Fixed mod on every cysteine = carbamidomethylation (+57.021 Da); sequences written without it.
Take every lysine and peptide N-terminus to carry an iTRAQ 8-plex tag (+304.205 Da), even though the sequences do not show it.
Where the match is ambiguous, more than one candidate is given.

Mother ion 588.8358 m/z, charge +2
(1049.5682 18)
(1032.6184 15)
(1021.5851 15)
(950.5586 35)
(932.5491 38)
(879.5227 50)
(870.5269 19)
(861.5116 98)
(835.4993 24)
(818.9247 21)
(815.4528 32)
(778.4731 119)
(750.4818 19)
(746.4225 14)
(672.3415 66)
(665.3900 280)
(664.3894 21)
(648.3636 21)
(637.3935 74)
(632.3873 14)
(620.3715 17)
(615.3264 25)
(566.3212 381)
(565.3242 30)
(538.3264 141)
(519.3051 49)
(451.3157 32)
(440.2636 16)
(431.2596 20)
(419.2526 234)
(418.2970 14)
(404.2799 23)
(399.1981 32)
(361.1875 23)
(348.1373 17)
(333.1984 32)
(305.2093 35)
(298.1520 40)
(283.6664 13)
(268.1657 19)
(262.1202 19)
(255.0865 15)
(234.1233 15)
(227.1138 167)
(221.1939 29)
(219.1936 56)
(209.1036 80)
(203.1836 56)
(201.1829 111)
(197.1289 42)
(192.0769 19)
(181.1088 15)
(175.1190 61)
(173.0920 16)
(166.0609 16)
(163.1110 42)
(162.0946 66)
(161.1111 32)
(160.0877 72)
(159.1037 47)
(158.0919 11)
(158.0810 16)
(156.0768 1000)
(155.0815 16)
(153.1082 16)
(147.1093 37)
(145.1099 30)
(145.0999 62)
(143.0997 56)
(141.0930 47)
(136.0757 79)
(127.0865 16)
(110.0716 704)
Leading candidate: NFVLTAAH 0.99
Formula: C47[13C]7H85N14[15N]O14 | Calculated mass: 1175.6606 Da | Matched intensity: 68% | Bond coverage: 7 of 7 | Precursor neutral mass: 1175.657 Da | Peptide ends: one end was not made by the enzyme
What each peak is: y(1)+ (156.0768); y(2)+ (227.1138); y(3)+ (298.1520); y(4)+ (399.1981); b(1)+ (419.2526); b(2)+ (566.3212); b(3)+ (665.3900); b(4)+ (778.4731); b(5)+ (879.5227); b(6)+ (950.5586); b(7)+ (1021.5851); y(2)-H2O+ (209.1036); b(3)-NH3+ (648.3636); b(5)-H2O+ (861.5116); b(6)-H2O+ (932.5491); a(2)+ (538.3264); a(3)+ (637.3935); a(4)+ (750.4818); TA-H2O internal (155.0815); TA internal (173.0920); Imm-H (110.0716); whole tag (305.2093)

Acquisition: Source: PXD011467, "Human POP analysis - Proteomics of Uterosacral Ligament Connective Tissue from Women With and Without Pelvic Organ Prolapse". The sample derives from Homo sapiens. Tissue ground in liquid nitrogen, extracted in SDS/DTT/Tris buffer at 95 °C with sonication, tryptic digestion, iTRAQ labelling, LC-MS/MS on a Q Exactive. Enzyme: trypsin. Mass spectrometer: Q Exactive.